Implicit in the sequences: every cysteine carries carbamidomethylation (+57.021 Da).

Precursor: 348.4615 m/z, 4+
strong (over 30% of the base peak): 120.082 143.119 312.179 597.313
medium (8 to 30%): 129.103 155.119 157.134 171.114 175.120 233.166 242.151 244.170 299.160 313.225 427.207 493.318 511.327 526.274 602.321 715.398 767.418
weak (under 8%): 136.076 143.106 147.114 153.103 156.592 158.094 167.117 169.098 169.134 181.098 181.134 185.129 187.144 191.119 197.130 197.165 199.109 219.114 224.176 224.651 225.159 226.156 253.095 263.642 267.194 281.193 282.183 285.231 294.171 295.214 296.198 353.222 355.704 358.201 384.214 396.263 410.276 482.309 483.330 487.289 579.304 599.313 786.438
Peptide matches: {"KLAPTIGIAVDHR": "99%"}
Explained intensity: 74%
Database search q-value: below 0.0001
Order taken from the database: K1-A3
Fragment assignments:
175.12 → y1
312.18 → y2
156.59 → y2(2+)
427.21 → y3
526.27 → y4
263.64 → y4(2+)
597.31 → y5
299.16 → y5(2+)
355.70 → y6(2+)
767.42 → y7
384.21 → y7(2+)
294.17 → y8(3+)
313.23 → b3
410.28 → b4
511.33 → b5
158.09 → y1-17
579.30 → y5-18
224.18 → b2-18
225.16 → b2-17
295.21 → b3-18
296.20 → b3-17
197.13 → b4-17(2+)
493.32 → b5-18
285.23 → a3
483.33 → a5
143.12 → IG-28 internal
157.13 → LA-28 internal
169.10 → AP internal
171.11 → IG internal
181.10 → PT-18 internal
185.13 → LA internal
199.11 → PT internal
242.15 → GIA internal
253.10 → DH internal
282.18 → LAP internal

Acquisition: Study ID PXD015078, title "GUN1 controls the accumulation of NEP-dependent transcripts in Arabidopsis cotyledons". Sample origin: Arabidopsis thaliana. Recorded for this sample: strain: Col-0; genotype: wild type; material: seedlings (cotyledons); treatment: lincomycin; time: 6 days after sowing; extract: soluble protein fraction. Protease used: trypsin. Measured on Q Exactive.